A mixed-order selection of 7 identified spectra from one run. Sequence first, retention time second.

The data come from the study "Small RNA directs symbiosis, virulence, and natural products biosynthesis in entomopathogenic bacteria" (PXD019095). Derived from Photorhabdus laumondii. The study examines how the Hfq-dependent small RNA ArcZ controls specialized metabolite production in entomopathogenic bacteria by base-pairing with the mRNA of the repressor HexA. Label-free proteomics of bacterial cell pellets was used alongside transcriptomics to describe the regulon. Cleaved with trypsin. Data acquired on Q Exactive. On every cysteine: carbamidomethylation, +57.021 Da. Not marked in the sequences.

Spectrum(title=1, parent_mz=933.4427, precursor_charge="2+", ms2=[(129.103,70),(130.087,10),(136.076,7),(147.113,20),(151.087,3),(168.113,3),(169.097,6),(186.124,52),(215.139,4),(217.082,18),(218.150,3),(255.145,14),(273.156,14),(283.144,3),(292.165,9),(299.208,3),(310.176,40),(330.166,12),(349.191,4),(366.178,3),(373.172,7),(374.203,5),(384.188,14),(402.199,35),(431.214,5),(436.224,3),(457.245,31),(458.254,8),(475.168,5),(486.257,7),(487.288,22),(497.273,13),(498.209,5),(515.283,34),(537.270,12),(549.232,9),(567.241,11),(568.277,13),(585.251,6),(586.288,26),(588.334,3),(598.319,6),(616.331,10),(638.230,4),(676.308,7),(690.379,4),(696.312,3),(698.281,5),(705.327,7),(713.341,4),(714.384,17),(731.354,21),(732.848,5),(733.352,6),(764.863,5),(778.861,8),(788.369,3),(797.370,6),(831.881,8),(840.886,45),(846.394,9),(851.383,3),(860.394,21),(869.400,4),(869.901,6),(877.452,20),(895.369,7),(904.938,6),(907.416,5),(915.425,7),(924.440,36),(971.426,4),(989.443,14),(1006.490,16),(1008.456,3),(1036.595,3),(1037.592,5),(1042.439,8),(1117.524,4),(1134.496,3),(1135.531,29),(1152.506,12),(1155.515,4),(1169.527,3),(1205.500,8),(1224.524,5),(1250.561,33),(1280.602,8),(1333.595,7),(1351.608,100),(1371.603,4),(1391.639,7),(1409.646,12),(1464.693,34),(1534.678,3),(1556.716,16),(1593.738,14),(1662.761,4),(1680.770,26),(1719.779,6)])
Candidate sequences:
  GKSEITDEEYKEFYK (confidence 99%)
Fragment annotation: 147.113 is y1 +K, 310.176 is y2 +Y, 457.245 is y3 +F, 586.288 is y4 +E, 714.384 is y5 +K, 877.452 is y6 +Y, 1006.490 is y7 +E, 1135.531 is y8 +E, 1250.561 is y9 +D, 1351.608 is y10 +T, 676.308 is y10++, 1464.693 is y11 +I, 732.848 is y11++, 1593.738 is y12 +E, 797.370 is y12++, 1680.770 is y13 +S, 840.886 is y13++, 904.938 is y14++ +K, 186.124 is b2 +GK, 273.156 is b3 +S, 402.199 is b4 +E, 515.283 is b5 +I, 616.331 is b6 +T, 731.354 is b7 +D, 860.394 is b8 +E, 989.443 is b9 +E, 1152.506 is b10 +Y, 1280.602 is b11 +K, 1409.646 is b12 +E, 705.327 is b12++, 1556.716 is b13 +F, 778.861 is b13++, 1719.779 is b14 +Y, 129.103 is y1-H2O, 130.087 is y1-NH3, 292.165 is y2-H2O, 568.277 is y4-H2O, 1117.524 is y8-H2O, 1333.595 is y10-H2O, 788.369 is y12-H2O++, 1662.761 is y13-H2O, 831.881 is y13-H2O++, 168.113 is b2-H2O, 169.097 is b2-NH3, 255.145 is b3-H2O, 384.188 is b4-H2O, 497.273 is b5-H2O, 598.319 is b6-H2O, 713.341 is b7-H2O, 971.426 is b9-H2O, 1134.496 is b10-H2O, 1391.639 is b12-H2O, 851.383 is b14-H2O++, 374.203 is a4, 487.288 is a5, 588.334 is a6, 924.440 is p-H2O++, 215.139 is IT internal, 217.082 is SE internal, 330.166 is SEI internal, 431.214 is SEIT internal, 475.168 is TDEE internal, 136.076 is imm(Y), 458.254 is y3 isotope, 733.352 is y11++ isotope
RT (min): 25.8

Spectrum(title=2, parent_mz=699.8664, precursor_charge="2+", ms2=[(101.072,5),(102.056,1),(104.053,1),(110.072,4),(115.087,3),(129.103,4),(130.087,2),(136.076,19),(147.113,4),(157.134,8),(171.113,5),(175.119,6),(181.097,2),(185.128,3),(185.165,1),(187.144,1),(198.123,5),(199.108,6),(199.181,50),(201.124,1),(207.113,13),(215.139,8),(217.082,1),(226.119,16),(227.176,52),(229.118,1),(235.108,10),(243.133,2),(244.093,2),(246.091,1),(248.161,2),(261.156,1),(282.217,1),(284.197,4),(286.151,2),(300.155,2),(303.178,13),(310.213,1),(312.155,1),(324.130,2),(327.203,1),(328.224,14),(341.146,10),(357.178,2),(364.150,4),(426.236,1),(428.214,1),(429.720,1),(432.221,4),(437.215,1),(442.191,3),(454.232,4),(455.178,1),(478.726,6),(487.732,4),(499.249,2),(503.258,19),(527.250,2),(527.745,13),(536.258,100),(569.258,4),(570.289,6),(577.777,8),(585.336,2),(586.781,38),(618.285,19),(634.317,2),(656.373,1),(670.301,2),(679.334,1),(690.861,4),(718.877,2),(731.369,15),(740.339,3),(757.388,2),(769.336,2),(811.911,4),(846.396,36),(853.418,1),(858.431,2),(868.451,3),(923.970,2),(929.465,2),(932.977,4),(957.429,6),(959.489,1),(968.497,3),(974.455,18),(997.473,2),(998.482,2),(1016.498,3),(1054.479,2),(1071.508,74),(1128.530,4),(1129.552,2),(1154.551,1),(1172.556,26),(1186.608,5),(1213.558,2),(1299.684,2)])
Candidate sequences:
  LITPQDIDAEQR (confidence 99%)
Fragment annotation: 175.119 is y1 +R, 303.178 is y2 +Q, 432.221 is y3 +E, 503.258 is y4 +A, 618.285 is y5 +D, 731.369 is y6 +I, 846.396 is y7 +D, 974.455 is y8 +Q, 487.732 is y8++, 1071.508 is y9 +P, 536.258 is y9++, 1172.556 is y10 +T, 586.781 is y10++, 227.176 is b2 +LI, 328.224 is b3 +T, 286.151 is y2-NH3, 957.429 is y8-NH3, 478.726 is y8-H2O++, 1054.479 is y9-NH3, 527.250 is y9-H2O++, 527.745 is y9-NH3++, 1154.551 is y10-H2O, 577.777 is y10-H2O++, 634.317 is y11-H2O++, 310.213 is b3-H2O, 199.181 is a2, 690.861 is p-H2O++, 171.113 is TP-CO internal, 181.097 is TP-H2O internal, 187.144 is IT-CO internal, 198.123 is PQ-CO internal, 199.108 is TP internal, 201.124 is DI-CO internal, 215.139 is IT internal, 226.119 is PQ internal, 229.118 is DI internal, 244.093 is QD internal, 300.155 is IDA internal, 341.146 is PQD internal, 357.178 is QDI internal, 442.191 is TPQD internal, 454.232 is PQDI internal, 569.258 is PQDID internal, 101.072 is imm(Q), 102.056 is imm(E)
Probably mixed in: YAEIADHLGLSATGDHTVTK [z=3] - 147.113 is y1, 235.108 is b2, 248.161 is y2, 364.150 is b3, 585.336 is y5, 757.388 is y7, 858.431 is y8, 929.465 is y9, 1016.498 is y10, 1186.608 is y12, 1299.684 is y13
RT (min): 32.5

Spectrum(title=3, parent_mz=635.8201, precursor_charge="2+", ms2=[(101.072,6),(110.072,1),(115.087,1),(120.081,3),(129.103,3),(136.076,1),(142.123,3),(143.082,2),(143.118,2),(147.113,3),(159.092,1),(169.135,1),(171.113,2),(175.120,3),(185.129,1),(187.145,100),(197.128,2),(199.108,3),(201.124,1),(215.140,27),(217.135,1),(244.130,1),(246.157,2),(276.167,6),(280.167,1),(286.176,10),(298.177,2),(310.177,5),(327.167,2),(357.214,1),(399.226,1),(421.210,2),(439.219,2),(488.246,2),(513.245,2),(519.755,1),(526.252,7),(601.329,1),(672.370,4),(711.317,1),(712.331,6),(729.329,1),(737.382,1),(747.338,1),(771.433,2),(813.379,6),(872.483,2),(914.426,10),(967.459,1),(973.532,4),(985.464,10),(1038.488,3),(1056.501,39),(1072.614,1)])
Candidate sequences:
  TIAATTWSEYK (confidence 99%)
Fragment annotation: 147.113 is y1 +K, 310.177 is y2 +Y, 439.219 is y3 +E, 526.252 is y4 +S, 712.331 is y5 +W, 813.379 is y6 +T, 914.426 is y7 +T, 985.464 is y8 +A, 1056.501 is y9 +A, 215.140 is b2 +TI, 286.176 is b3 +A, 357.214 is b4 +A, 129.103 is y1-H2O, 421.210 is y3-H2O, 967.459 is y8-H2O, 1038.488 is y9-H2O, 197.128 is b2-H2O, 187.145 is a2, 115.087 is AA-CO internal, 143.082 is AA internal, 185.129 is IA internal, 244.130 is AAT internal, 136.076 is imm(Y), 159.092 is imm(W)
RT (min): 32.7

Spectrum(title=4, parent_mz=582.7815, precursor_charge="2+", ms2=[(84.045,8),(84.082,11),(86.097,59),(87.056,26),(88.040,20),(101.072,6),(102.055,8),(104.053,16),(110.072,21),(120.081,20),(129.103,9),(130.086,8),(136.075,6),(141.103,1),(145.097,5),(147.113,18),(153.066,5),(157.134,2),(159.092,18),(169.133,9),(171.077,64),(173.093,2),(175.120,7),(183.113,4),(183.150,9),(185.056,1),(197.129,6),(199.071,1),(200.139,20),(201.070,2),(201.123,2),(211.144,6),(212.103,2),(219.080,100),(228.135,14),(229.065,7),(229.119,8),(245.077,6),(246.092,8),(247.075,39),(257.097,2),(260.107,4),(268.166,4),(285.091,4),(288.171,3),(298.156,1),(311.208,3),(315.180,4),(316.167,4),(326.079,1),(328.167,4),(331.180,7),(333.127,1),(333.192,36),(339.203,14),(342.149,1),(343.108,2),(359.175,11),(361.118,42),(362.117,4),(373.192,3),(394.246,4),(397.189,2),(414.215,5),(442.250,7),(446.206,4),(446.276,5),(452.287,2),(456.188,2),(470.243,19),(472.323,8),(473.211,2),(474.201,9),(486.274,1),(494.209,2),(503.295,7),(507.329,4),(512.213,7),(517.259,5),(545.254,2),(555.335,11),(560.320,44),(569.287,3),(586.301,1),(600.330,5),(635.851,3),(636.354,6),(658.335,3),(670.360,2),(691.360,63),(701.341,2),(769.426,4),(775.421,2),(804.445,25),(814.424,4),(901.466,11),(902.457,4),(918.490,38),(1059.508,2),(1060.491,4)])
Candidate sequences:
  DMNLMGGLWK (confidence 99%)
Fragment annotation: 147.113 is y1 +K, 333.192 is y2 +W, 446.276 is y3 +L, 503.295 is y4 +G, 560.320 is y5 +G, 691.360 is y6 +M, 804.445 is y7 +L, 918.490 is y8 +N, 247.075 is b2 +DM, 361.118 is b3 +N, 474.201 is b4 +L, 129.103 is y1-H2O, 130.086 is y1-NH3, 315.180 is y2-H2O, 316.167 is y2-NH3, 486.274 is y4-NH3, 901.466 is y8-NH3, 229.065 is b2-H2O, 343.108 is b3-H2O, 456.188 is b4-H2O, 88.040 is a1, 219.080 is a2, 333.127 is a3, 446.206 is a4, 200.139 is NL-CO internal, 228.135 is NL internal, 246.092 is MN internal, 359.175 is MNL internal, 414.215 is GGLW internal, 84.082 is imm(K-NH3), 86.097 is imm(L/I), 87.056 is imm(N), 104.053 is imm(M), 159.092 is imm(W), 362.117 is b3 isotope, 902.457 is y8-NH3 isotope
RT (min): 61.2

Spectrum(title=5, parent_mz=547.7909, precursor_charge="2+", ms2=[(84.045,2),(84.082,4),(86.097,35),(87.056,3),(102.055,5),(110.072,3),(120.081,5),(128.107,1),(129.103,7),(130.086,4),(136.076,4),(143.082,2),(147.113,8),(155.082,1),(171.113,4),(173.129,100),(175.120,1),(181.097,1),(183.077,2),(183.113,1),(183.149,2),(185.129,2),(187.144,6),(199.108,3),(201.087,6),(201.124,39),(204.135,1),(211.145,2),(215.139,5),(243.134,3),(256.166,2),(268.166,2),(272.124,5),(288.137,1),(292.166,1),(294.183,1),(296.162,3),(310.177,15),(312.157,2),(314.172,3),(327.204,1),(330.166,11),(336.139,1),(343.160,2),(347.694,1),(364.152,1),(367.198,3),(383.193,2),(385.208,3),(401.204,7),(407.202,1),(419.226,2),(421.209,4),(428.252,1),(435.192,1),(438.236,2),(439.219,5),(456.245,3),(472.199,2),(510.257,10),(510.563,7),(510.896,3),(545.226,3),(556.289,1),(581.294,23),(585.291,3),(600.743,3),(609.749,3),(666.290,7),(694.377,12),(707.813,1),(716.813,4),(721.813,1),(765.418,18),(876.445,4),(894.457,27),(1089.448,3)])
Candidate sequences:
  SLEAIAAEYK (confidence 99%)
Fragment annotation: 147.113 is y1 +K, 310.177 is y2 +Y, 439.219 is y3 +E, 510.257 is y4 +A, 581.294 is y5 +A, 694.377 is y6 +I, 347.694 is y6++, 765.418 is y7 +A, 894.457 is y8 +E, 201.124 is b2 +SL, 330.166 is b3 +E, 401.204 is b4 +A, 129.103 is y1-H2O, 130.086 is y1-NH3, 292.166 is y2-H2O, 421.209 is y3-H2O, 876.445 is y8-H2O, 183.113 is b2-H2O, 312.157 is b3-H2O, 383.193 is b4-H2O, 173.129 is a2, 143.082 is AA internal, 183.077 is EA-H2O internal, 185.129 is AI internal, 201.087 is EA internal, 215.139 is LE-CO internal, 243.134 is LE internal, 256.166 is AIA internal, 272.124 is AAE internal, 296.162 is LEA-H2O internal, 314.172 is LEA internal, 327.204 is AIAA internal, 364.152 is AEY internal, 385.208 is EAIA internal, 435.192 is AAEY internal, 84.045 is imm(E-H2O), 84.082 is imm(K-NH3), 86.097 is imm(L/I), 102.055 is imm(E), 136.076 is imm(Y)
RT (min): 35.8

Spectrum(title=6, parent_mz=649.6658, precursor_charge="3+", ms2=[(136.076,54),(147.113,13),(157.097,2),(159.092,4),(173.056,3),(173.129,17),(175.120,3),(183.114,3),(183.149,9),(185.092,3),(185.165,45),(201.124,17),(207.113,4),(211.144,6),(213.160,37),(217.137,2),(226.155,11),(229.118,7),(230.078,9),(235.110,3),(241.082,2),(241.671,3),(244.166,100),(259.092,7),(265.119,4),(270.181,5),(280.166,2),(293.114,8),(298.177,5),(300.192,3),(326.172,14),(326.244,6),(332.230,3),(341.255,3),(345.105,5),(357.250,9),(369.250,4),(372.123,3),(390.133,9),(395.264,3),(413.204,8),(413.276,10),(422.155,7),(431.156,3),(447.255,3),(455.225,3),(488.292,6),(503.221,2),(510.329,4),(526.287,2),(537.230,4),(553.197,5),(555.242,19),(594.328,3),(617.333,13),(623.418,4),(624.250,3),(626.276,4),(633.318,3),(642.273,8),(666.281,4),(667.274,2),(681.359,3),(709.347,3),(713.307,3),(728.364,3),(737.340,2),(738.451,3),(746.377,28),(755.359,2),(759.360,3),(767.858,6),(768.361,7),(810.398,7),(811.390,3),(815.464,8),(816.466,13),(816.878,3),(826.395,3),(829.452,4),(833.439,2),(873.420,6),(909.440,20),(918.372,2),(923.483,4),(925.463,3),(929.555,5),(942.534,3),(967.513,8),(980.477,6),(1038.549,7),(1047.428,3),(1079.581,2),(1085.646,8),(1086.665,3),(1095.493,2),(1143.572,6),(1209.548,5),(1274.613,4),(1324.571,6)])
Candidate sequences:
  LVISPLDGGDAYEEMIPK (confidence 99%)
Fragment annotation: 147.113 is y1 +K, 244.166 is y2 +P, 357.250 is y3 +I, 488.292 is y4 +M, 617.333 is y5 +E, 746.377 is y6 +E, 909.440 is y7 +Y, 455.225 is y7++, 980.477 is y8 +A, 1209.548 is y11 +GGD, 1324.571 is y12 +D, 767.858 is y14++ +PL, 213.160 is b2 +LV, 326.244 is b3 +I, 413.276 is b4 +S, 510.329 is b5 +P, 623.418 is b6 +L, 967.513 is b10, 1038.549 is b11 +A, 226.155 is y2-H2O, 728.364 is y6-H2O, 395.264 is b4-H2O, 185.165 is a2, 157.097 is SP-CO internal, 173.056 is DG internal, 173.129 is IS-CO internal, 183.114 is IS-H2O internal, 183.149 is PL-CO internal, 185.092 is SP internal, 201.124 is IS internal, 207.113 is AY-CO internal, 211.144 is PL internal, 229.118 is LD internal, 230.078 is DGG internal, 235.110 is AY internal, 241.082 is EE-H2O internal, 259.092 is EE internal, 265.119 is YE-CO internal, 280.166 is ISP-H2O internal, 293.114 is YE internal, 298.177 is ISP internal, 300.192 is VIS internal, 326.172 is PLD internal, 345.105 is DGGD internal, 372.123 is EEM-H2O internal, 390.133 is EEM internal, 413.204 is SPLD internal, 422.155 is YEE internal, 503.221 is EEMI internal, 553.197 is YEEM internal, 555.242 is PLDGGD internal, 136.076 is imm(Y), 768.361 is y14++ isotope
RT (min): 63.3

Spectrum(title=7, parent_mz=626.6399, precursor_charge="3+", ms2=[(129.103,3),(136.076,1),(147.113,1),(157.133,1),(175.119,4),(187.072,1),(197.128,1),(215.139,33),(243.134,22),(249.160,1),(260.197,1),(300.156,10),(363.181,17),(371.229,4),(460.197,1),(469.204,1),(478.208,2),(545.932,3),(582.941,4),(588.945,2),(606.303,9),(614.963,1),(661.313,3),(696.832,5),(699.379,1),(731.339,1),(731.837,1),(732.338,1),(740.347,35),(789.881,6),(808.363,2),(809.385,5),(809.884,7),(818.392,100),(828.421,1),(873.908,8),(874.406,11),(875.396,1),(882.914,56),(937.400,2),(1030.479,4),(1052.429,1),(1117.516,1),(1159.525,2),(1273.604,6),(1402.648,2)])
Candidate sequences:
  IEGVSALRDESDKDGMR (confidence 99%)
Fragment annotation: 175.119 is y1 +R, 363.181 is y3 +GM, 478.208 is y4 +D, 606.303 is y5 +K, 808.363 is y7 +SD, 937.400 is y8 +E, 469.204 is y8++, 1052.429 is y9 +D, 661.313 is y11++ +LR, 696.832 is y12++ +A, 740.347 is y13++ +S, 789.881 is y14++ +V, 818.392 is y15++ +G, 545.932 is y15+++, 882.914 is y16++ +E, 588.945 is y16+++, 243.134 is b2 +IE, 300.156 is b3 +G, 460.197 is y4-H2O, 731.339 is y13-H2O++, 731.837 is y13-NH3++, 809.385 is y15-H2O++, 809.884 is y15-NH3++, 873.908 is y16-H2O++, 874.406 is y16-NH3++, 215.139 is a2, 187.072 is EG internal, 371.229 is VSAL internal, 732.338 is y13-NH3++ isotope
RT (min): 23.1